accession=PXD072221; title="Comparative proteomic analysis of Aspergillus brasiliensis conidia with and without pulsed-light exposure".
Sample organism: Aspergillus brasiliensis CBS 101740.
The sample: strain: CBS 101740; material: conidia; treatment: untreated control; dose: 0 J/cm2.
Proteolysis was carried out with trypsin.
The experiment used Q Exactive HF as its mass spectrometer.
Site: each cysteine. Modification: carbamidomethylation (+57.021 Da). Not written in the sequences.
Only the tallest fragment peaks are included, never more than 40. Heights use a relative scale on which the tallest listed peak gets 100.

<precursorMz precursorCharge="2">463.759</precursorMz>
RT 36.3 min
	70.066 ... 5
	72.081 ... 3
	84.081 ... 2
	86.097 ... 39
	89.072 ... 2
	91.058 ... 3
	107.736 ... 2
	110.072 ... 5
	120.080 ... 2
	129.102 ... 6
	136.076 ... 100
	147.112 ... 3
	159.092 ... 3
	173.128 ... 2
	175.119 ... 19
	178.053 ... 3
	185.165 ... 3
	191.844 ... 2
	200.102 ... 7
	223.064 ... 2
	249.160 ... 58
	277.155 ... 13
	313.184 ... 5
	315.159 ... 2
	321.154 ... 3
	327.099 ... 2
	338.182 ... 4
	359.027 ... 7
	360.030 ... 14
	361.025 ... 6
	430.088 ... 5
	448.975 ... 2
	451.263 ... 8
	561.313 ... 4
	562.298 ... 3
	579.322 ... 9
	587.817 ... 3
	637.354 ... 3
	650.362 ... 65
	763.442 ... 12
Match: YLAQLYR (very high)
PTMs: none; Theoretical neutral mass: 925.5022 Da; Measured neutral mass: 925.503 Da
Explained peaks: 175.119: y(1); 338.182: y(2); 451.263: y(3); 579.322: y(4); 650.362: y(5); 763.442: y(6); 277.155: b(2); 321.154: y(2)-NH3; 561.313: y(4)-H2O; 562.298: y(4)-NH3; 249.160: a(2); 200.102: int AQ; 313.184: int LAQ; 86.097: immonium L/I; 136.076: immonium Y